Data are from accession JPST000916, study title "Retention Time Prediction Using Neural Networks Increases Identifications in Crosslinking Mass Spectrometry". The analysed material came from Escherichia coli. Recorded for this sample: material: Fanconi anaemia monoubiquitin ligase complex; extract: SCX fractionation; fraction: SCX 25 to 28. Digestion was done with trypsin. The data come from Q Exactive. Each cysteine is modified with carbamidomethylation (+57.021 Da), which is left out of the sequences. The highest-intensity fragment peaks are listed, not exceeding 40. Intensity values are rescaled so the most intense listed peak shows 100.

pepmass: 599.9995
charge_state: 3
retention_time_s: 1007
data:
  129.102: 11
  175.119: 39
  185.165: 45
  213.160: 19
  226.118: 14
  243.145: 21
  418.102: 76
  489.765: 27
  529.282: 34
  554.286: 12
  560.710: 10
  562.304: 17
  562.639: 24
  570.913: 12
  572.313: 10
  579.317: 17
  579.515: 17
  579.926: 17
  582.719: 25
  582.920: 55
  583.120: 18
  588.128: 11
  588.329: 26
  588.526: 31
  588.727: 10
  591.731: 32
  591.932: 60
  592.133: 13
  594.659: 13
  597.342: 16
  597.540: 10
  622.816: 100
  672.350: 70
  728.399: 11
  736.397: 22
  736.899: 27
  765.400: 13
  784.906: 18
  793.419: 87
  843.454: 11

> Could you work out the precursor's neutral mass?
1796.977 Da, calculated as (m/z − 1.00728) × 3.

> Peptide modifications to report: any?
No modifications to list.

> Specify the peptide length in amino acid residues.
It contains 15 residues.

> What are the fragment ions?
{"y1": 175.12, "a2": 185.17, "b2": 213.16, "int. NK": 243.15, "y8++": 489.77, "y13+++": 529.28, "y9++": 554.29, "y14+++": 562.30, "y14+++ iso1": 562.64, "y10++": 622.82, "y11++": 672.35, "y12++": 736.40, "y12++ iso1": 736.90, "y6": 765.40, "y13-NH3++": 784.91, "y13++": 793.42}

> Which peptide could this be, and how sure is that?
#1 LVNKVHEGRPHIQDR - near certain, 99%